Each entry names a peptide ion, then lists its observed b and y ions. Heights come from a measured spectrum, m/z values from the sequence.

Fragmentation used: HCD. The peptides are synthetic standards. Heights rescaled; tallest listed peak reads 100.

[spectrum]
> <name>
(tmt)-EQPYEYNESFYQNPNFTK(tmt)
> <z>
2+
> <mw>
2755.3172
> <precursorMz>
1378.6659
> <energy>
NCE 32
359.213 <30> <b1>
376.276 <28> <y1>
477.323 <30> <y2>
487.271 <66> <b2>
584.324 <6> <b3>
624.392 <14> <y3>
738.435 <7> <y4>
747.387 <13> <b4>
835.488 <100> <y5>
876.430 <30> <b5>
949.530 <29> <y6>
1039.493 <11> <b6>
1077.589 <8> <y7>
1240.652 <8> <y8>
1282.579 <8> <b8>
1369.611 <8> <b9>

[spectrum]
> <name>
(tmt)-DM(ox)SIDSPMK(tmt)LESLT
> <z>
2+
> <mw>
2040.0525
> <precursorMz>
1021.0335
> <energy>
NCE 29
345.197 <53> <b1>
492.233 <8> <b2>
574.333 <4> <y8++>
579.265 <9> <b3>
692.349 <16> <b4>
740.383 <43> <b9++>
796.925 <40> <b10++>
807.376 <90> <b5>
861.446 <98> <b11++>
894.408 <15> <b6>
904.962 <69> <b12++>
919.566 <9> <y6>
961.504 <100> <b13++>
1122.501 <4> <b8>
1147.659 <28> <y8>
1234.691 <96> <y9>
1349.718 <16> <y10>
1462.802 <9> <y11>
1549.834 <7> <y12>

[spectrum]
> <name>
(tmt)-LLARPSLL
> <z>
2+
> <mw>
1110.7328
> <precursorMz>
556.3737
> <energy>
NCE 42
132.102 <15> <y1>
245.186 <23> <y2>
332.218 <3> <y3>
342.242 <59> <b4++>
343.254 <93> <b1>
390.768 <12> <b5++>
429.271 <43> <y4>
434.284 <18> <b6++>
456.338 <100> <b2>
490.826 <12> <b7++>
527.375 <69> <b3>
585.372 <8> <y5>
656.409 <32> <y6>
683.477 <5> <b4>
769.493 <47> <y7>

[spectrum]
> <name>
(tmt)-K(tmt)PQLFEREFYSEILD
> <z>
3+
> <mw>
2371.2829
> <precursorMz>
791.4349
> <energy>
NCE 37
134.045 <5> <y1>
247.129 <48> <y2>
294.218 <35> <b1++>
406.773 <22> <b3++>
463.315 <13> <b4++>
536.850 <6> <b5++>
587.428 <71> <b1>
601.371 <7> <b6++>
679.421 <8> <b7++>
743.943 <6> <b8++>
817.477 <10> <b9++>
899.009 <14> <b10++>
942.525 <27> <b11++>
1007.046 <100> <b12++>
1063.588 <7> <b13++>

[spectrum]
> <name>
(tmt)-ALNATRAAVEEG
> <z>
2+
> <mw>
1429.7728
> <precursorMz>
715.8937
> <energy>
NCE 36
205.082 <9> <y2>
301.207 <100> <b1>
334.124 <7> <y3>
414.291 <45> <b2>
428.764 <41> <b6++>
433.193 <3> <y4>
464.282 <13> <b7++>
499.801 <32> <b8++>
528.334 <32> <b3>
549.335 <30> <b9++>
599.371 <39> <b4>
613.856 <89> <b10++>
678.378 <61> <b11++>
700.419 <21> <b5>
731.368 <11> <y7>
832.416 <11> <y8>
903.453 <14> <y9>
927.557 <3> <b7>
998.594 <4> <b8>
1017.496 <29> <y10>
1097.663 <3> <b9>
1130.580 <38> <y11>
1226.705 <4> <b10>